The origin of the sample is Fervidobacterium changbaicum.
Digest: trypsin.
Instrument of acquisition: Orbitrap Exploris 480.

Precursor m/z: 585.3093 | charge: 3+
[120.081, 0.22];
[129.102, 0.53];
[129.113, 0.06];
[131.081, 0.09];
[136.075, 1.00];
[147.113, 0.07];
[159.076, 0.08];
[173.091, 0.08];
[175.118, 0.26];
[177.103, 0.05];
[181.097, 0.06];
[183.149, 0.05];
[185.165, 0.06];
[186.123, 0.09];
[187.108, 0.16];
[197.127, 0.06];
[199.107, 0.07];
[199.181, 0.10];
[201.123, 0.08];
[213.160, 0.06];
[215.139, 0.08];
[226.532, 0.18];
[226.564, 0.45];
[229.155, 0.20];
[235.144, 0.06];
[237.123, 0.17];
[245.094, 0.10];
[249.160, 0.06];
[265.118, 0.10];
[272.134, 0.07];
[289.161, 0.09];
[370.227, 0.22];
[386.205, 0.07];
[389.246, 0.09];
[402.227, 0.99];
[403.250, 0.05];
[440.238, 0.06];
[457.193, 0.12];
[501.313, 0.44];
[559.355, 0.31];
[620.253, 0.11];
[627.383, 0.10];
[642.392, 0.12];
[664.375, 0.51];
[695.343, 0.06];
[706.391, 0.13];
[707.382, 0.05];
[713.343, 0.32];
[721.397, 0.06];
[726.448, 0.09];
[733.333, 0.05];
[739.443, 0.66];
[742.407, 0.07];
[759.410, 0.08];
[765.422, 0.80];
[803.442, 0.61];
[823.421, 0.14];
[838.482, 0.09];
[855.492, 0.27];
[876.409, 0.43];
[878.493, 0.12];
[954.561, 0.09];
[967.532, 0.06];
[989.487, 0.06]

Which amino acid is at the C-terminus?
The residue is arginine (R).

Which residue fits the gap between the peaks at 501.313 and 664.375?
Observed 163.062, residue mass 163.063, matched to tyrosine (Y).

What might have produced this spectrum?
* AGKPTEEYITYVLNR (confidence 99%)

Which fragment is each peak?
136.075 is immonium Y; 765.422 is y6+; 664.375 is y5+; 501.313 is y4+; 876.409 is b8+; 713.343 is b7+; 175.118 is y1+; 457.193 is internal PTEE; 620.253 is internal PTEEY; 289.161 is y2+; 272.134 is y2-NH3+; 989.487 is b9+; 129.113 is immonium R; 733.333 is internal PTEEYI

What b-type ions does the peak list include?
b7, b8 and b9.

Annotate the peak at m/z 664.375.
Identity of m/z 664.375: y5+ - the last 5 residues (YVLNR), charge 1+.